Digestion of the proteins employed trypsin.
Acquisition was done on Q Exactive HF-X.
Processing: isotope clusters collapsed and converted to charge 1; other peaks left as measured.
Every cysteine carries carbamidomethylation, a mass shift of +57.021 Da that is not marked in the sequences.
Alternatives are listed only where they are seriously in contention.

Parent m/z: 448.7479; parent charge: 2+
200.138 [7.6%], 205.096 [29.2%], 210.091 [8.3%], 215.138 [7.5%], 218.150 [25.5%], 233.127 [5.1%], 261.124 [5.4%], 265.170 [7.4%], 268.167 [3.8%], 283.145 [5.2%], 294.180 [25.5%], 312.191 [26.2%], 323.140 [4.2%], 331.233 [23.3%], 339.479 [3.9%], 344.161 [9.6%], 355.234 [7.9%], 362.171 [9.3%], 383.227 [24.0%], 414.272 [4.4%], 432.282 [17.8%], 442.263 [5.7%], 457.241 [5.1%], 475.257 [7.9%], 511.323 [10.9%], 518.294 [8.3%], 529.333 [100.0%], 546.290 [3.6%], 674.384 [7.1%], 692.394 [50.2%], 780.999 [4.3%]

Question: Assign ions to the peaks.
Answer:
y5	529.333
y6	692.394
b2	205.096
int(PTL)	312.191
y2	218.150
int(PTL-18)	294.180
int(PTLA)	383.227
y3	331.233
y4	432.282
y5-18	511.323
int(YPT-18)	344.161
int(YPT)	362.171
int(YPTL)	475.257
y2-18	200.138
int(TL)	215.138
y5^2	265.170
y6-18	674.384
int(YP)	261.124
int(YP-28)	233.127
y4-18	414.272

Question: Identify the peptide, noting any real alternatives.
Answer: GFYPTLAK
ID confidence: very high, 99%

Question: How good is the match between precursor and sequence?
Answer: Theoretical m/z = 448.7475, thus error = +1.0 ppm.

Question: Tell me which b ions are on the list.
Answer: b2.

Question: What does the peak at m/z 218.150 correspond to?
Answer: The ion y2 accounts for m/z 218.150: the last 2 residues (AK), charge 1+.

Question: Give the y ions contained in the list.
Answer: y2, y3, y4, y5 and y6.